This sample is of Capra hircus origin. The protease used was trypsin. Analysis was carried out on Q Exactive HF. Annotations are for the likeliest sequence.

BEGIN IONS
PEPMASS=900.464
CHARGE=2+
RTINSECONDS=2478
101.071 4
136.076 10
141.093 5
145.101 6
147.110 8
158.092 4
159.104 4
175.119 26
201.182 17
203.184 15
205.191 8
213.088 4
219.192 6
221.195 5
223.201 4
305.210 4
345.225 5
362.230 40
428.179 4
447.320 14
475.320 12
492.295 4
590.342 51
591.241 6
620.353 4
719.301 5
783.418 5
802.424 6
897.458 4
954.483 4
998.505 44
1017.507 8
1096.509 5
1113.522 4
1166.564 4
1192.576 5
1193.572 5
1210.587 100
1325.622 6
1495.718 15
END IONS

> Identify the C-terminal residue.
That is arginine (R).

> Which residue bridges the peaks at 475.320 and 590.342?
Gap: 115.022 | Match: aspartate (D) | Residue mass: 115.027

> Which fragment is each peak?
175.119: y1
345.225: y3
492.295: y4
620.353: y5
783.418: y6
897.458: y7
998.505: y8
1113.522: y9
1210.587: y10
1325.622: y11
362.230: b1
475.320: b2
590.342: b3
802.424: b5
1017.507: b7
158.092: y1-NH3
1096.509: y9-NH3
1192.576: y10-H2O
1193.572: y10-NH3
447.320: a2
213.088: internal-DP
428.179: internal-PDTN
591.241: internal-PDTNY
719.301: internal-PDTNYQ
101.071: imm(Q)
136.076: imm(Y)

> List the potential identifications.
(itraq8)-GLDPDTNYQFAVR
Confidence: almost certain, 99%

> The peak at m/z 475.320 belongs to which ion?
The peak at m/z 475.320 comes from b2, that is, the first 2 residues (GL), charge 1+.

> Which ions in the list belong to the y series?
y1, y3, y4, y5, y6, y7, y8, y9, y10 and y11.

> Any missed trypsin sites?
No site was missed.

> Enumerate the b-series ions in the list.
b1, b2, b3, b5 and b7.